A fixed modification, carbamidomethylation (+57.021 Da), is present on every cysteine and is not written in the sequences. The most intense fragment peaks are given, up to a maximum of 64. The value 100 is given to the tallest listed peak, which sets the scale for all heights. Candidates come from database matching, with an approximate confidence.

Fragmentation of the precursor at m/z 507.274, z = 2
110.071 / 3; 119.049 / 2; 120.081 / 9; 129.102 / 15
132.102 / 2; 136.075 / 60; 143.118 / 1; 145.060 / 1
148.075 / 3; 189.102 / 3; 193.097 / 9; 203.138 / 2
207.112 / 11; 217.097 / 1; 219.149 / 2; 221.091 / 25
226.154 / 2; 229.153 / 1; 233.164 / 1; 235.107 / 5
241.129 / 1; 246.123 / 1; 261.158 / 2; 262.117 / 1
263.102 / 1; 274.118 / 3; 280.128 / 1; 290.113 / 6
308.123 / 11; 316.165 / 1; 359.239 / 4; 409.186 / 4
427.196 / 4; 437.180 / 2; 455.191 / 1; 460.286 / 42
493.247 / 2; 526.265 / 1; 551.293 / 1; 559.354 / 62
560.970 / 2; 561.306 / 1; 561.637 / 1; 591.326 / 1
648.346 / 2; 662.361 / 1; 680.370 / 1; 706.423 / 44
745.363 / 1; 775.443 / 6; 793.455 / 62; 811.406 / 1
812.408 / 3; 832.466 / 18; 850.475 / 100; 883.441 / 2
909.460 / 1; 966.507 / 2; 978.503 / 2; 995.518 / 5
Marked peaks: immonium F at 120.081; y1 at 132.102; immonium Y at 136.075; internal GS at 145.060; a2 at 193.097; y2 at 203.138; internal SF-CO at 207.112; internal SF-H2O at 217.097; b2 at 221.091; internal SF at 235.107; a3 at 280.128; b3-H2O at 290.113; b3 at 308.123; y3 at 359.239; a4 at 427.196; b4-H2O at 437.180; b4 at 455.191; y4 at 460.286; y5 at 559.354; y6 at 706.423; y7-H2O at 775.443; y7 at 793.455; b7 at 811.406; y8-H2O at 832.466; y8 at 850.475
Rank 1: YGSFVTRAL (99%)
Modified residues: none
Molecular formula: C47H72N12O13
Explained intensity: 86%
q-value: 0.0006
Neutral mass: 1012.533 Da
Residues the ladder does not order: none

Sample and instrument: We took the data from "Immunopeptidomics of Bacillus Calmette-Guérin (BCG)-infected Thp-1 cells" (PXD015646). The sample: organism: Homo sapiens infected with Mycobacterium bovis BCG; strain: THP-1; material: macrophage-like cells (PMA-differentiated); treatment: infection with BCG-GFP; extract: HLA class I-bound peptides (W6/32 immunoprecipitation); fraction: pooled even HPLC fractions. The experiment did not involve protease digestion of the sample. Data acquired on Orbitrap Fusion Lumos.